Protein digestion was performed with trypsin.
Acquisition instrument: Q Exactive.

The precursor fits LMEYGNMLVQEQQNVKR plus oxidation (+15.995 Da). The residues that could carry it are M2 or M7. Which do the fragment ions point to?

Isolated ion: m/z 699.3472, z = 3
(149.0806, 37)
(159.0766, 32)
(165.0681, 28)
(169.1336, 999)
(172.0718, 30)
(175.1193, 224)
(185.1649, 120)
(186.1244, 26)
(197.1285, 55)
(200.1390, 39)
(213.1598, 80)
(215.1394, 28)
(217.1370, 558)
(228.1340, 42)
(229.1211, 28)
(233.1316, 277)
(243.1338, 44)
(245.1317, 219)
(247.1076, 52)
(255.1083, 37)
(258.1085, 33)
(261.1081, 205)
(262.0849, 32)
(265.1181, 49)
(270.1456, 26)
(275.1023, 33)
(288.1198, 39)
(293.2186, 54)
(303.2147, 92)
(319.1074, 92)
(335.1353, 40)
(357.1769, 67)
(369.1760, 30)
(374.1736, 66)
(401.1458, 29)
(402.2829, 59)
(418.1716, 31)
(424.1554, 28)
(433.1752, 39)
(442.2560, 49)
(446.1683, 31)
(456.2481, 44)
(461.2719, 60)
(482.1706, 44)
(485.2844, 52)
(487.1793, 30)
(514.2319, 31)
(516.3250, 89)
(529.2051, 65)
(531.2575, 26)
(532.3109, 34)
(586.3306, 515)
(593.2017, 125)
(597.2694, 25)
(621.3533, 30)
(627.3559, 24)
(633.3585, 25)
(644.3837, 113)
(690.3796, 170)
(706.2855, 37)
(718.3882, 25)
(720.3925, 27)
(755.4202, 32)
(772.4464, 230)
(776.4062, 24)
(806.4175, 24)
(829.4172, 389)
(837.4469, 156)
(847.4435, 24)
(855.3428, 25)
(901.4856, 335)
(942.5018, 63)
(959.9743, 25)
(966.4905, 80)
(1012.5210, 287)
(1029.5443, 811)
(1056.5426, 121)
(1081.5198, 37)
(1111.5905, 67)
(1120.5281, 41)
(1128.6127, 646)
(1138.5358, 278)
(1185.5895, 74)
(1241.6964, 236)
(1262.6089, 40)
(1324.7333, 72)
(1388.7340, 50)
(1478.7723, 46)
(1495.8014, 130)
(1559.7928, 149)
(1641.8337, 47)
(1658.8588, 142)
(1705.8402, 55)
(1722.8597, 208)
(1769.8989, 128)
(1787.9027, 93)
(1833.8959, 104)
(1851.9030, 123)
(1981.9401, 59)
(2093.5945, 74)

The modification must be on M7, not on M2, to fit b2 at 245.1317, y13 at 1559.7928 and y14 at 1722.8597. The position is M7, as in LMEYGNM[+15.9949]LVQEQQNVKR.

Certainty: firm, 99%
Explained peaks:
y1: 175.12
y2: 303.21
y3: 402.28
y4: 516.33
y5: 644.38
y6: 772.45
y7: 901.49
y8: 1029.54
y9: 1128.61
y10: 1241.70
y10^2: 621.35
y11: 1388.73
y13: 1559.79
y14: 1722.86
y15: 1851.90
b2: 245.13
b3: 374.17
b7: 855.34
y5-17: 627.36
y6-17: 755.42
y8-17: 1012.52
y9-17: 1111.59
y11-64: 1324.73
y13-64: 1495.80
y14-64: 1658.86
y14-17: 1705.84
y15-64: 1787.90
y15-18: 1833.90
a2: 217.14
internal GN: 172.07
internal LV-28: 185.16
internal VQ-28: 200.14
internal LV: 213.16
internal VQ: 228.13
internal QE: 258.11
internal NM[+15.9949]: 262.08
internal GNM[+15.9949]: 319.11
internal YGN: 335.14
internal VQE: 357.18
internal MEY: 424.16
internal YGNM[+15.9949]: 482.17
Probably mixed in: M[+15.9949]LGDEFGTASNIK, 2+, precursor 699.83. Ions: b4 433.18, y4 461.27, y5 532.31, y6 633.36, y7 690.38, y8 837.45, y9 966.49, y10 1081.52, y11 1138.54